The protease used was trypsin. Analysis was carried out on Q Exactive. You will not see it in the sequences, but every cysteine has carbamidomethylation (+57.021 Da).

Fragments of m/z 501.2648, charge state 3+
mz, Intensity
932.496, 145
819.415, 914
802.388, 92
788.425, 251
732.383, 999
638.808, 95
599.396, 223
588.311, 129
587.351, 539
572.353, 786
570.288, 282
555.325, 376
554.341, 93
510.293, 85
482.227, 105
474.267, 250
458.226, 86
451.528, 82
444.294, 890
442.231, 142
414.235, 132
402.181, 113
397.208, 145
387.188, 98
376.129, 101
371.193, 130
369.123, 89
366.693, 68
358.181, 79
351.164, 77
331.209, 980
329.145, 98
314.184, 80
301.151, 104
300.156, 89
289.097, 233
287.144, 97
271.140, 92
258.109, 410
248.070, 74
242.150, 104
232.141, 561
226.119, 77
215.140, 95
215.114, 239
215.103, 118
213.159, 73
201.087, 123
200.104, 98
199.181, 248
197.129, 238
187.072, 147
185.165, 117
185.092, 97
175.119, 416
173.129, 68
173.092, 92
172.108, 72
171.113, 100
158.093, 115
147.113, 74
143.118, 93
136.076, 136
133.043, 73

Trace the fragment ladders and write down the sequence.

In neutral form, the 3+ precursor at m/z 501.2648 has a mass of 1500.773 Da.

Reading from the C-terminal end, the y series starts at water plus a proton (19.018):
y1 175.119: +156.101 = R
y2 232.141: +57.022 = G
y3 331.209: +99.068 = V
y4 444.294: +113.085 = L/I
y5 572.353: +128.059 = Q
y6 732.383: +160.030 = C(+57.02)
y7 819.415: +87.032 = S
y8 932.496: +113.081 = L/I
Between the last y ion and the whole peptide (MH+): 569.28 = a stretch that the mass alone does not identify

The b-ion series, read from the N-terminus, with a start of 1.007 (one proton):
b2 171.113: +170.106 = a mass that would fit A + V, or G + L/I
b3 300.156: +129.043 = E
b4 371.193: +71.037 = A
b5 442.231: +71.038 = A
b6 570.288: +128.057 = Q

Sequence with mass gaps: {170.106}EAAQLSCQLVGR. L = Leu or Ile.

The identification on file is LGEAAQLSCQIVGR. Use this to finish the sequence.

170.106 = LG (calculated 170.106)
Total: 1500.772 Da calculated, 1500.773 Da from the precursor.

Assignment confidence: near certain
Annotated peaks:
| m/z | ion |
|---|---|
| 133.043 | imm. C(cam) |
| 143.118 | a2 |
| 158.093 | y1-NH3 |
| 171.113 | b2 |
| 172.108 | int. AQ-CO |
| 173.092 | int. EA-CO |
| 175.119 | y1 |
| 185.165 | int. IV-CO |
| 187.072 | int. GE |
| 200.104 | int. AQ |
| 201.087 | int. EA |
| 213.159 | int. IV |
| 215.114 | y2-NH3 |
| 232.141 | y2 |
| 242.150 | int. QL |
| 248.070 | int. SC |
| 258.109 | int. GEA |
| 271.140 | int. AAQ |
| 289.097 | int. CQ |
| 300.156 | b3 |
| 314.184 | y3-NH3 |
| 329.145 | int. GEAA |
| 331.209 | y3 |
| 358.181 | y6-NH3²⁺ |
| 366.693 | y6²⁺ |
| 371.193 | b4 |
| 376.129 | int. SCQ |
| 402.181 | int. CQI |
| 414.235 | a5 |
| 442.231 | b5 |
| 444.294 | y4 |
| 555.325 | y5-NH3 |
| 570.288 | b6 |
| 572.353 | y5 |
| 732.383 | y6 |
| 802.388 | y7-NH3 |
| 819.415 | y7 |
| 932.496 | y8 |